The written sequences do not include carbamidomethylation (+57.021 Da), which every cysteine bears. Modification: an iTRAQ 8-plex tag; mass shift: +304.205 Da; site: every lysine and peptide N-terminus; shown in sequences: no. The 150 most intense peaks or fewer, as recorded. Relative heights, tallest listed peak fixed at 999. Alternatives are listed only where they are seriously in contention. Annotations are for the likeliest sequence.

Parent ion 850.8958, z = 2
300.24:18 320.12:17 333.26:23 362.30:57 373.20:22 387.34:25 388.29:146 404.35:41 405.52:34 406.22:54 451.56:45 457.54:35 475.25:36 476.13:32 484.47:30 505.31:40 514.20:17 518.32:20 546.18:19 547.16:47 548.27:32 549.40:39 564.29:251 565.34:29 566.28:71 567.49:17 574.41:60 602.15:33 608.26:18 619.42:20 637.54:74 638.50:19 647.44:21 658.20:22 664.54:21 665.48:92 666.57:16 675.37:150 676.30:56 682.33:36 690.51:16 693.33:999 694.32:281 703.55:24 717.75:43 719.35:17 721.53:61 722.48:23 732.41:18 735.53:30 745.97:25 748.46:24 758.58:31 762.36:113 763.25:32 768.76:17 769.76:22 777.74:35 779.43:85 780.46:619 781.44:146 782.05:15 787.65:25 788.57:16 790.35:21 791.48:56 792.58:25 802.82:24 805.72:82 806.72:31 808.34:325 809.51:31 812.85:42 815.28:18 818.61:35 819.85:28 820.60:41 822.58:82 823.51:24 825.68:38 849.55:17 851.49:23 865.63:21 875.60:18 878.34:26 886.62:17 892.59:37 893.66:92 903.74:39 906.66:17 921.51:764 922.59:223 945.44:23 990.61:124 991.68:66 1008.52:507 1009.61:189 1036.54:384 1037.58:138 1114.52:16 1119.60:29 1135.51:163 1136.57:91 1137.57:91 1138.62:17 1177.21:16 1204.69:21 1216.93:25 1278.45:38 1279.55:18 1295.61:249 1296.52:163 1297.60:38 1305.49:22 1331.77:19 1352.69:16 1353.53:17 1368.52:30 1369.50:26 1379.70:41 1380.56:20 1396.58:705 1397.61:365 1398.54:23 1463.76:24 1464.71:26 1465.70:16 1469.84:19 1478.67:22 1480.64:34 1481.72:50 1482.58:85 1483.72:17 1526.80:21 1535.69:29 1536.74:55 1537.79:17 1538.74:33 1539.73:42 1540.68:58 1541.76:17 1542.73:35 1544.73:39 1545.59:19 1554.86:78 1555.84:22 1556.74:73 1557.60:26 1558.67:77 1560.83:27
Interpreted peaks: 333.26: y3, 404.35: y4, 564.29: y5, 693.33: y6, 808.34: y7, 921.51: y8, 1036.54: y9, 1135.51: y10, 1295.61: y11, 406.22: b1, 566.28: b2, 665.48: b3, 780.46: b4, 893.66: b5, 1008.52: b6, 1526.80: b11, 387.34: y4-NH3, 675.37: y6-H2O, 790.35: y7-H2O, 647.44: b3-H2O, 762.36: b4-H2O, 990.61: b6-H2O, 1119.60: b7-H2O, 865.63: a5, 565.34: y5 isotope, 666.57: b3 isotope, 694.32: y6 isotope, 763.25: b4-H2O isotope, 781.44: b4 isotope, 809.51: y7 isotope, 922.59: y8 isotope, 991.68: b6-H2O isotope, 1009.61: b6 isotope, 1037.58: y9 isotope, 1136.57: y10 isotope, 1296.52: y11 isotope
Suggested sequence: TCVDIDECATGR (prob. 99%)
Molecular formula: C60[13C]7H113N20[15N]O26S2
Theoretical neutral mass: 1699.7812 Da
Error: -2.5 ppm
Matched intensity: 58%
Bonds covered: 10 of 11
Source protein: Nephronectin (Npnt, A0A0G2K8C1)
Location: 214-225
Measured neutral mass: 1699.777 Da
Order not shown by the fragments: T10-G11

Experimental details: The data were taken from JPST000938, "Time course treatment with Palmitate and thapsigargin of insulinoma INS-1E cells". The specimen is from Rattus rattus. Experimental condition: material: INS-1E insulinoma cells; strain: INS-1E. The proteins had been digested by trypsin. Setup: LTQ Orbitrap Velos, CID. Fragment m/z values are accurate only to about 0.5.